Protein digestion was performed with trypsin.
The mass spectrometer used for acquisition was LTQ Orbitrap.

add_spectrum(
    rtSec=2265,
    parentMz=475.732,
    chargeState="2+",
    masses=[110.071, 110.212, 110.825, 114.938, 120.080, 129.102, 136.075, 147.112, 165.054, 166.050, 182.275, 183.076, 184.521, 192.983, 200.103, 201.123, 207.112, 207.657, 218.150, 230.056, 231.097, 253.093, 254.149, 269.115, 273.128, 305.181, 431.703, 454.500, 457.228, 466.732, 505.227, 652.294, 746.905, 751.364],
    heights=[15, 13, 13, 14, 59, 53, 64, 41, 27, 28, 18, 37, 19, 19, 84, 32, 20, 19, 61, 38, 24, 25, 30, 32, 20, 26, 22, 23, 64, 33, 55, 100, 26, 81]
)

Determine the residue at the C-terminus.
It is lysine (K).

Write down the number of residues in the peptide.
Residue count: 9.

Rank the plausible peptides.
AQVFGDDAK
Confidence: 0.99
Could also be: none

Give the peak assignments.
147.112 -> y1+; 218.150 -> y2+; 505.227 -> y5+; 652.294 -> y6+; 751.364 -> y7+; 200.103 -> b2+; 129.102 -> y1-H2O+; 201.123 -> y2-NH3+; 431.703 -> y8-NH3++; 183.076 -> b2-NH3+; 466.732 -> p-H2O++; 120.080 -> immonium F

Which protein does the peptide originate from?
Myosin-1 (VIII-1, Q9LHE9), residues 1085 to 1093 (shared; other genes: 4).

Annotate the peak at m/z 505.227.
m/z 505.227 is due to y5+, that is, the last 5 residues (GDDAK), charge 1+.

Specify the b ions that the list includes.
b2.

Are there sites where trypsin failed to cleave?
No.